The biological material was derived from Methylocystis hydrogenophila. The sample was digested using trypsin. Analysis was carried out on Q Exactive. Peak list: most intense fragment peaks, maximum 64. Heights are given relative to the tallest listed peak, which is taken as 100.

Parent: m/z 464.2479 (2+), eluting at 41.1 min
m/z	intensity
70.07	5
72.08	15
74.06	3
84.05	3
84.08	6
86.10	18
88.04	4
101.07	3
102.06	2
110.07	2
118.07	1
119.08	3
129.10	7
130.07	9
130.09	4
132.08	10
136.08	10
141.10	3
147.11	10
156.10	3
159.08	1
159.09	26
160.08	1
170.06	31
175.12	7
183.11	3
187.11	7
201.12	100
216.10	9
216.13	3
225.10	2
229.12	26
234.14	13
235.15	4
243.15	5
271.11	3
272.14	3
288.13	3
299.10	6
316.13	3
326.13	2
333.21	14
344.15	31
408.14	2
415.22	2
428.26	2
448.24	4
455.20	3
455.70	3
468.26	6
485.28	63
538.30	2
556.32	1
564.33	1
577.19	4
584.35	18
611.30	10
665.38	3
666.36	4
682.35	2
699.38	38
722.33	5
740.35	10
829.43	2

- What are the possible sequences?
  DIDVPVNR
Estimated probability: 95%
Competing matches: nothing close

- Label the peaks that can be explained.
  175.12 (y1); 485.28 (y4); 243.15 (y4^2); 584.35 (y5); 699.38 (y6); 229.12 (b2); 344.15 (b3); 272.14 (y2-17); 468.26 (y4-17); 682.35 (y6-17); 326.13 (b3-18); 88.04 (a1); 201.12 (a2); 70.07 (imm(P)); 72.08 (imm(V)); 86.10 (imm(L/I))
Further peaks fit a co-eluting peptide: WEYDVSK/2 at m/z 463.72, with 147.11 (y1); 234.14 (y2); 316.13 (b2); 333.21 (y3); 448.24 (y4); 611.30 (y5); 740.35 (y6)